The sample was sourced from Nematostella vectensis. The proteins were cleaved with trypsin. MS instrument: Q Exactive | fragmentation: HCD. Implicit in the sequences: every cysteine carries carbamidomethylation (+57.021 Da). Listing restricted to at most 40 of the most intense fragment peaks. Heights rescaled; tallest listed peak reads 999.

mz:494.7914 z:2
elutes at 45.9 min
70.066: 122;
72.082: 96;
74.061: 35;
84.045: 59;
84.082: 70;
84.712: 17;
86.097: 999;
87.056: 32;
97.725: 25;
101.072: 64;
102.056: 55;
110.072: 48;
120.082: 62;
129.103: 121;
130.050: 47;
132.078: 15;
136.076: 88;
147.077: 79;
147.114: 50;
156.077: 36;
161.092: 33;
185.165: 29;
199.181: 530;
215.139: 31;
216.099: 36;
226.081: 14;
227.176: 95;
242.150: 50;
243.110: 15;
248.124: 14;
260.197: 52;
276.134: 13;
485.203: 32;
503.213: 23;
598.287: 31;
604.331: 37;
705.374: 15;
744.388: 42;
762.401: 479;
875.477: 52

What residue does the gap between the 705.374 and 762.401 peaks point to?
Spacing 57.027 -> glycine (G), residue mass 57.021.

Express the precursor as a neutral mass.
It is 987.568 Da, since (m/z − 1.00728) × 2 gives that value.

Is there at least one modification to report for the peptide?
No modifications to list.

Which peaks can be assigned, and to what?
y1 +K 147.11, y2 +L 260.20, y6 604.33, y7 +T 705.37, y8 +G 762.40, y9 +I 875.48, b2 +LI 227.18, y1-H2O 129.10, y8-H2O 744.39, a2 199.18, SGA internal 216.10, immonium T 74.06, immonium E-H2O 84.05, immonium K-NH3 84.08, immonium L/I 86.10, immonium E 102.06

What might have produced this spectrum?
LIGTSGAELK
Probability correct: 0.99

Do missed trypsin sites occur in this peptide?
The peptide contains none.